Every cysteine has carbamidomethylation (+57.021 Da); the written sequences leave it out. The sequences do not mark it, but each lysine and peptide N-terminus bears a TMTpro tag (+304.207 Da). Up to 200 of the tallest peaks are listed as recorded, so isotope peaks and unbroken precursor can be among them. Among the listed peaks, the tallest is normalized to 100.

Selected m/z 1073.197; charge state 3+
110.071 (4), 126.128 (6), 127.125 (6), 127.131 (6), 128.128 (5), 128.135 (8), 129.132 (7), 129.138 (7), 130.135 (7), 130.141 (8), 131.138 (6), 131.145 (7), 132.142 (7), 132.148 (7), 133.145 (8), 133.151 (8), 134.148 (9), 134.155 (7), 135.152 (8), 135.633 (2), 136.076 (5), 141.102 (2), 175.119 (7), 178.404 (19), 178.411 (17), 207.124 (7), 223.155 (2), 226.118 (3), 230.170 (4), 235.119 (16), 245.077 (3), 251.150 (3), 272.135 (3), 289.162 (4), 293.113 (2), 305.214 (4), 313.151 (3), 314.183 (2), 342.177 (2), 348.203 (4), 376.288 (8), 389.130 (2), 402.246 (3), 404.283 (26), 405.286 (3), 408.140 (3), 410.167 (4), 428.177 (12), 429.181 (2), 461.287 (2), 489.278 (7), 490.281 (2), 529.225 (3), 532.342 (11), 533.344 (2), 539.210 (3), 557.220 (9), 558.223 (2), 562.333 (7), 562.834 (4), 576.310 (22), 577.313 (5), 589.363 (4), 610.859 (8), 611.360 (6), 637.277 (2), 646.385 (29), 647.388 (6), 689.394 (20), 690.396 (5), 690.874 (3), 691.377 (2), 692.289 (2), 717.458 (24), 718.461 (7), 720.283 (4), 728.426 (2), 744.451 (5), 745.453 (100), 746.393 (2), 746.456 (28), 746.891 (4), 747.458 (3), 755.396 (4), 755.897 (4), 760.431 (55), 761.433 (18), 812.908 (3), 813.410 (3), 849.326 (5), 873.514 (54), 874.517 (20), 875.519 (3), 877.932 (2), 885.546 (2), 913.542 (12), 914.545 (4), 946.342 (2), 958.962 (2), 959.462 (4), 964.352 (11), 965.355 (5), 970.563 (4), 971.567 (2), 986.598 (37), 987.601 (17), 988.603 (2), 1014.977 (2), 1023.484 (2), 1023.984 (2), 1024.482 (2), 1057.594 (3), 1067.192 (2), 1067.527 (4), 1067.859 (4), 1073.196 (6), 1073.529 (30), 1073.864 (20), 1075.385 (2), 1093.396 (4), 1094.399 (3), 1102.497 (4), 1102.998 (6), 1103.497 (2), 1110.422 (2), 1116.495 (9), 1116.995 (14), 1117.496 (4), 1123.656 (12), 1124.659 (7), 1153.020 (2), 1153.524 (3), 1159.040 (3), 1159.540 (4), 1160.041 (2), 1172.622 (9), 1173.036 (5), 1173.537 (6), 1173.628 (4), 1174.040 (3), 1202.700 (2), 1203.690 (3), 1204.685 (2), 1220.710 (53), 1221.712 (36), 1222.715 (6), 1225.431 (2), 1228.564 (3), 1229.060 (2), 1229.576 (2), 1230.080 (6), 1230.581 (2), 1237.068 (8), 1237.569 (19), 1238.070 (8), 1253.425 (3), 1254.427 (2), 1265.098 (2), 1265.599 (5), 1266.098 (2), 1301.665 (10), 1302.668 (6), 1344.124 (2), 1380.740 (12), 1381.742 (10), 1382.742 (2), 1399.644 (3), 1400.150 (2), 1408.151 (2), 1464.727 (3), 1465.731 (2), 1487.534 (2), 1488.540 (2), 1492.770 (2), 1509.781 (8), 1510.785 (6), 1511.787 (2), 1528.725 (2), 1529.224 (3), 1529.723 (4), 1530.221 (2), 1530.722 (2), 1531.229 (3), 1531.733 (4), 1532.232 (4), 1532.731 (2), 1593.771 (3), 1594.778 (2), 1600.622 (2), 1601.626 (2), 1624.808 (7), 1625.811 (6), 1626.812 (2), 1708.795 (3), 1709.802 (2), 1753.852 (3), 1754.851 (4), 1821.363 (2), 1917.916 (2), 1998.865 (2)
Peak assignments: 175.119 (y1+ +R), 289.162 (y2+ +N), 402.246 (y3+ +L), 489.278 (y4+ +S), 576.310 (y5+ +S), 689.394 (y6+ +L), 760.431 (y7+ +A), 873.514 (y8+ +I), 986.598 (y9+ +L), 1123.656 (y10+ +H), 562.333 (y10++), 1220.710 (y11+ +P), 610.859 (y11++), 1380.740 (y12+ +C), 690.874 (y12++), 1509.781 (y13+ +E), 755.396 (y13++), 1624.808 (y14+ +D), 812.908 (y14++), 1753.852 (y15+ +E), 958.962 (y16++ +Y), 1023.484 (y17++ +E), 1153.020 (y20++ +GSD), 1237.068 (y22++ +PA), 404.283 (b1+ +V), 532.342 (b2+ +Q), 589.363 (b3+ +G), 646.385 (b4+ +G), 745.453 (b5+ +V), 913.542 (b7+ +PA), 970.563 (b8+ +G), 1057.594 (b9+ +S), 1172.622 (b10+ +D), 1301.665 (b11+ +E), 1464.727 (b12+ +Y), 1593.771 (b13+ +E), 1708.795 (b14+ +D), 1116.495 (b18++), 1173.036 (b19++ +L), 1265.098 (b21++ +IA), 272.135 (y2-NH3+), 1202.700 (y11-H2O+), 1203.690 (y11-NH3+), 746.393 (y13-H2O++), 1014.977 (y17-NH3++), 1228.564 (y22-NH3++), 728.426 (b5-NH3+), 376.288 (a1+), 717.458 (a5+), 885.546 (a7+), 1067.192 (prec-H2O+++), 1067.527 (prec-NH3+++), 1073.196 (prec+++), 207.124 (int PH-CO), 223.155 (int HL-CO), 226.118 (int PAG), 235.119 (int PH), 245.077 (int DE), 251.150 (int HL), 293.113 (int EY), 313.151 (int PAGS), 342.177 (int QGGV), 348.203 (int PHL), 389.130 (int GSDE), 408.140 (int DEY), 428.177 (int PAGSD), 461.287 (int PHLI), 557.220 (int PAGSDE), 110.071 (immonium H), 136.076 (immonium Y), 305.214 (tag ion), 126.128 (reporter), 127.125 (reporter), 127.131 (reporter), 128.128 (reporter), 128.135 (reporter), 129.132 (reporter), 129.138 (reporter), 130.135 (reporter), 130.141 (reporter), 131.138 (reporter), 131.145 (reporter), 132.142 (reporter), 132.148 (reporter), 133.145 (reporter), 133.151 (reporter), 134.148 (reporter), 134.155 (reporter), 135.152 (reporter), 405.286 (b1+ M+1), 429.181 (int PAGSD M+1), 490.281 (y4+ M+1), 533.344 (b2+ M+1), 558.223 (int PAGSDE M+1), 562.834 (y10++ M+1), 577.313 (y5+ M+1), 611.360 (y11++ M+1), 647.388 (b4+ M+1), 690.396 (y6+ M+1), 691.377 (y12++ M+1), 718.461 (a5+ M+1), 746.456 (b5+ M+1), 746.891 (y13-H2O++ M+1), 747.458 (b5+ M+2), 755.897 (y13++ M+1), 761.433 (y7+ M+1), 813.410 (y14++ M+1), 874.517 (y8+ M+1), 875.519 (y8+ M+2), 914.545 (b7+ M+1), 959.462 (y16++ M+1), 971.567 (b8+ M+1), 987.601 (y9+ M+1), 988.603 (y9+ M+2), 1023.984 (y17++ M+1), 1024.482 (y17++ M+2), 1067.859 (prec-NH3+++ M+1), 1116.995 (b18++ M+1), 1117.496 (b18++ M+2), 1124.659 (y10+ M+1), 1153.524 (y20++ M+1), 1173.537 (b19++ M+1), 1173.628 (b10+ M+1), 1174.040 (b19++ M+2), 1204.685 (y11-NH3+ M+1), 1221.712 (y11+ M+1), 1222.715 (y11+ M+2), 1229.060 (y22-NH3++ M+1), 1237.569 (y22++ M+1), 1238.070 (y22++ M+2), 1265.599 (b21++ M+1), 1266.098 (b21++ M+2), 1302.668 (b11+ M+1), 1381.742 (y12+ M+1), 1382.742 (y12+ M+2), 1465.731 (b12+ M+1), 1510.785 (y13+ M+1), 1511.787 (y13+ M+2), 1594.778 (b13+ M+1), 1625.811 (y14+ M+1), 1626.812 (y14+ M+2), 1709.802 (b14+ M+1), 1754.851 (y15+ M+1)
Shortlist:
#1 VQGGVPAGSDEYEDECPHLIALSSLNR	very strong
Mods: only the fixed ones
Formula: C131[13C]7H218N36[15N]2O48S
Monoisotopic mass: 3216.5682 Da
Intensity explained: 83%
Bonds covered: 25 of 26
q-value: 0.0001
Source protein: Serine/threonine-protein kinase RIO2 (RIOK2, Q9BVS4)
Taxon: Homo sapiens
Measured neutral mass: 3216.569 Da
Order taken from the database: P6-A7

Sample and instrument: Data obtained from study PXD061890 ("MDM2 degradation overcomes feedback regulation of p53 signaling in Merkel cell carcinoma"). The origin of the sample is Homo sapiens. Digestion enzyme: trypsin. Setup: Orbitrap Fusion Lumos, HCD.